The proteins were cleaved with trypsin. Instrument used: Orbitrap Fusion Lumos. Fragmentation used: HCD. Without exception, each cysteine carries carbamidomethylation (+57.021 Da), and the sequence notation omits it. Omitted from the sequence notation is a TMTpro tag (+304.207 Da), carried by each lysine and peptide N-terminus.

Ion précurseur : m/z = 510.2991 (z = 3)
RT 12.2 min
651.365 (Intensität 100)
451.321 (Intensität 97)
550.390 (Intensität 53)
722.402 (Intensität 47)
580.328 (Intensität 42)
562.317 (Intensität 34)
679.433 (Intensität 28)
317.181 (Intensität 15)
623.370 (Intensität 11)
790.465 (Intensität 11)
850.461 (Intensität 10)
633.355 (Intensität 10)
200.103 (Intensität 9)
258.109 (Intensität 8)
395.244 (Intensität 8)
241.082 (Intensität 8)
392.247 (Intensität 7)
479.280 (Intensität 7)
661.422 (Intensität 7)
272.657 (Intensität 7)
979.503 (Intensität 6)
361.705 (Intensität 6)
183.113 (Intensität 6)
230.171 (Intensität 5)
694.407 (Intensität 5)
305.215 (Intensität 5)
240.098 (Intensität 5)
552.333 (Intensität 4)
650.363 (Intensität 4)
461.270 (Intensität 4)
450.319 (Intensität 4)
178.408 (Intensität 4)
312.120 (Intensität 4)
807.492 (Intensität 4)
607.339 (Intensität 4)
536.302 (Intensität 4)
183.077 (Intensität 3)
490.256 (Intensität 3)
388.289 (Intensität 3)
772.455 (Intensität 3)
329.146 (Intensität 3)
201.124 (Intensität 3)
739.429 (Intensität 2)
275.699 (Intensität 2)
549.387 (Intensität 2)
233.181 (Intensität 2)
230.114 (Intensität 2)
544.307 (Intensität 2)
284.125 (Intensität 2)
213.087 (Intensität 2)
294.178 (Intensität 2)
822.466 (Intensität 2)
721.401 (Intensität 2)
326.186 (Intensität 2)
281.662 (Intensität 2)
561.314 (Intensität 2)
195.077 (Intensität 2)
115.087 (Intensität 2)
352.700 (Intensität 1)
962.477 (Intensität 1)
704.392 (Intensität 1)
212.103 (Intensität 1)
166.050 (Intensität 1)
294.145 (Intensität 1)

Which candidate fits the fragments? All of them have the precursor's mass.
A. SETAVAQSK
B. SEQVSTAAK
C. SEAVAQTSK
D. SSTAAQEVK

D = SSTAAQEVK. Matched b and y ion counts: 2 for A, 2 for B, 2 for C and 12 for D.

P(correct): 99%
Fragment annotation:
* 651.365 = b4
* 451.321 = y1
* 550.390 = y2
* 722.402 = b5
* 580.328 = b3
* 562.317 = b3-H2O
* 679.433 = y3
* 623.370 = a4
* 790.465 = y4-NH3
* 850.461 = b6
* 633.355 = b4-H2O
* 200.103 = internal-AQ
* 258.109 = internal-QE
* 395.244 = y4-H2O^2
* 392.247 = b1
* 479.280 = b2
* 661.422 = y3-H2O
* 979.503 = b7
* 694.407 = a5
* 305.215 = whole tag
* 240.098 = internal-QE-H2O
* 552.333 = a3
* 461.270 = b2-H2O
* 807.492 = y4
* 329.146 = internal-AQE
* 275.699 = y2^2
* 230.114 = internal-QE-CO
* 822.466 = a6
* 962.477 = b7-NH3
* 704.392 = b5-H2O